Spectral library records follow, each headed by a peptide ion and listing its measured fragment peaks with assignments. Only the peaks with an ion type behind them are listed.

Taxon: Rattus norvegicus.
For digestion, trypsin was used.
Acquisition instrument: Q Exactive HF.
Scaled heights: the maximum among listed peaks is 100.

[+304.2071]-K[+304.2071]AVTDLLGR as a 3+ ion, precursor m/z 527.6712
(1580.998 100) = prec
(458.308 42) = y4
(1123.696 42) = b5
(1236.780 15) = b6
(844.488 14) = y8
(175.119 13) = y1
(305.214 7) = whole tag
(158.092 5) = y1-NH3
(773.451 5) = y7
(808.553 5) = b2
(674.382 4) = y6
(907.622 4) = b3
(215.114 4) = y2-NH3
(369.262 3) = b1++
(112.087 3) = immonium R-NH3
(675.436 3) = b7++
ID confidence: very high

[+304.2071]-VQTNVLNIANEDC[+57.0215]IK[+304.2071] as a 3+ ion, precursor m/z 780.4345
(846.501 100) = b5
(747.433 79) = b4
(451.320 65) = y1
(1073.628 36) = b7
(959.585 34) = b6
(1186.713 27) = b8
(839.462 26) = y4
(724.435 24) = y3
(532.342 23) = b2
(564.404 21) = y2
(729.422 20) = b4-H2O
(1082.548 19) = y6
(1153.585 17) = y7
(404.283 14) = b1
(818.506 14) = a5
(633.389 13) = b3
(615.379 12) = b3-H2O
(228.134 10) = int(LN)
(968.505 10) = y5
(305.215 7) = whole tag
(1056.602 6) = b7-NH3
(200.139 6) = int(LN-CO)
(950.494 5) = y5-H2O
(1065.523 5) = y6-NH3
(216.098 4) = int(TN)
(1257.751 4) = b9
(719.438 4) = a4
(244.093 4) = int(NE)
(1500.833 3) = b11
(1240.723 3) = b9-NH3
(1045.635 3) = a7
(1380.714 3) = y9
(1169.691 3) = b8-NH3
ID confidence: very high

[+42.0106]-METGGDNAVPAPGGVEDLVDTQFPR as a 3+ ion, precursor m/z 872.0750
(1529.760 100) = y14
(763.374 73) = y6
(818.298 71) = b8
(862.441 68) = y7
(648.347 58) = y5
(1219.596 56) = y10
(1697.849 50) = y16
(1090.553 46) = y9
(975.526 38) = y8
(555.241 29) = int(PGGVED)
(1432.708 24) = y13
(272.172 23) = y2
(800.286 22) = b8-H2O
(174.058 19) = b1
(212.103 18) = int(PGG)
(311.171 18) = int(PGGV)
(440.214 17) = int(PGGVE)
(419.240 16) = y3
(303.101 15) = b2
(146.063 13) = a1
(443.160 13) = b4-H2O
(1375.686 12) = y12
(1600.797 12) = y15
(1511.746 12) = y14-H2O
(169.097 10) = int(PA)
(1201.582 9) = y10-H2O
(386.138 9) = b3-H2O
(547.299 9) = y4
(141.102 9) = int(PA-CO)
(175.119 8) = y1
(255.145 8) = y2-NH3
(404.149 8) = b3
(1318.663 8) = y11
(155.082 8) = int(PG)
(331.125 7) = int(TGGD)
(479.261 7) = y8-H2O++
(358.136 5) = int(GDNA)
(120.081 5) = immonium F
(729.251 5) = b7-H2O
(1679.842 5) = y16-H2O
(730.235 5) = b7-NH3
ID confidence: very high

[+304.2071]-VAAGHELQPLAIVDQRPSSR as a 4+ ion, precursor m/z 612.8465
(1338.748 100) = y12
(869.479 69) = b6
(730.395 66) = y6
(603.378 53) = b4
(110.071 52) = immonium H
(740.437 42) = b5
(1579.891 30) = y14
(712.442 26) = a5
(1110.622 20) = b8
(982.564 20) = b7
(1708.933 20) = y15
(1449.783 20) = y13-NH3
(1466.807 16) = y13
(841.485 13) = a6
(446.235 12) = y4
(1128.611 12) = y10
(1241.696 10) = y11
(713.367 10) = y6-NH3
(927.464 9) = y8-NH3
(1321.724 9) = y12-NH3
(282.181 9) = int(PLA)
(546.357 9) = b3
(828.395 7) = y7-NH3
(1111.584 7) = y10-NH3
(2045.089 7) = y19
(183.149 7) = int(PL-CO)
(475.320 6) = b2
(2448.363 6) = prec
(609.360 6) = int(PLAIVD)
(404.283 6) = b1
(1057.574 5) = y9
(175.119 5) = y1
(1040.549 5) = y9-NH3
(1690.922 5) = y15-H2O
(1903.013 5) = y17
(211.144 5) = int(PL)
(1845.990 4) = y16
(724.902 4) = y13-H2O++
(944.490 4) = y8
(356.697 4) = y6-H2O++
(1974.052 3) = y18
(954.569 3) = a7
(395.265 3) = int(PLAI)
(660.878 3) = b10++
(845.421 3) = y7
(1082.626 3) = a8
(267.109 2) = int(HE)
(1092.610 2) = b8-H2O
(1224.669 2) = y11-NH3
(1391.795 2) = b11
ID confidence: very high